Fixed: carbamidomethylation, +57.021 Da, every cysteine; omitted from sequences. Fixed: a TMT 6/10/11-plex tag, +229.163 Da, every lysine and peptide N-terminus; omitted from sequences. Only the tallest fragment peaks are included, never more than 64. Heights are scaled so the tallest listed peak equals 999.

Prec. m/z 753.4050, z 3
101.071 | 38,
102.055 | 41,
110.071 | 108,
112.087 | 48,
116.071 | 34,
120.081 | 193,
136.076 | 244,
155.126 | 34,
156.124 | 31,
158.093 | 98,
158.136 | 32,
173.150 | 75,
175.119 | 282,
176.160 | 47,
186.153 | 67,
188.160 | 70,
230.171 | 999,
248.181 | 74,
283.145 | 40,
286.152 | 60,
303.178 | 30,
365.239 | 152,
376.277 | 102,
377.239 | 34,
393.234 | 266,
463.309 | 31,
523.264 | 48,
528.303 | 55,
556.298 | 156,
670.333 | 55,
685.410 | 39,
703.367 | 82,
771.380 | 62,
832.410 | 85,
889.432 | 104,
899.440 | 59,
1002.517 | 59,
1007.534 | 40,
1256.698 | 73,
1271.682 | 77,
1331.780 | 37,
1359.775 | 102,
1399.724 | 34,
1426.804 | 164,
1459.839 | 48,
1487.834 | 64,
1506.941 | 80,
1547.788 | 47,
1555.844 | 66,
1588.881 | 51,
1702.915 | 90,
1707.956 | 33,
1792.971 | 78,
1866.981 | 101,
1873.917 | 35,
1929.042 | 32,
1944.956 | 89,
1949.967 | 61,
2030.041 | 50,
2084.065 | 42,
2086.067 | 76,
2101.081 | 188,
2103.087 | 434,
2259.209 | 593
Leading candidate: YYFEGIKQTFGYGAR
Estimated probability: 0.99
Mass error: -0.2 ppm; Explained intensity: 59%; From protein: Activator of 90 kDa heat shock protein ATPase homolog 1 (AHSA1, O95433)
Matched peaks:
101.071 imm Q
102.055 imm E
112.087 imm R-NH3
120.081 imm F
136.076 imm Y
158.093 y1-NH3+
175.119 y1+
230.171 cleaved tag
286.152 y3-NH3+
303.178 y3+
365.239 a1+
393.234 b1+
523.264 y5+
528.303 a2+
556.298 b2+
670.333 y6+
703.367 b3+
771.380 y7+
832.410 b4+
889.432 b5+
899.440 y8+
1002.517 b6+
1256.698 y9+
1331.780 a7+
1359.775 b7+
1426.804 y11+
1459.839 a8+
1487.834 b8+
1555.844 y12+
1588.881 b9+
1702.915 y13+
1792.971 b11+

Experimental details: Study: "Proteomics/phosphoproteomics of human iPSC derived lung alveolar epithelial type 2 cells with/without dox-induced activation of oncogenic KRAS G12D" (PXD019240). Origin (species): Homo sapiens. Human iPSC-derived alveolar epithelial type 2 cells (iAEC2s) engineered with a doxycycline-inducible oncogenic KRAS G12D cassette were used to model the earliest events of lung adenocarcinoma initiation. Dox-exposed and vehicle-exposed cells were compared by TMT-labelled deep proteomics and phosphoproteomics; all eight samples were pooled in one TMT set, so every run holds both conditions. enzyme=trypsin. Recorded on Q Exactive HF-X. Fragment peaks have been charge-reduced to 1+ wherever their charge could be determined.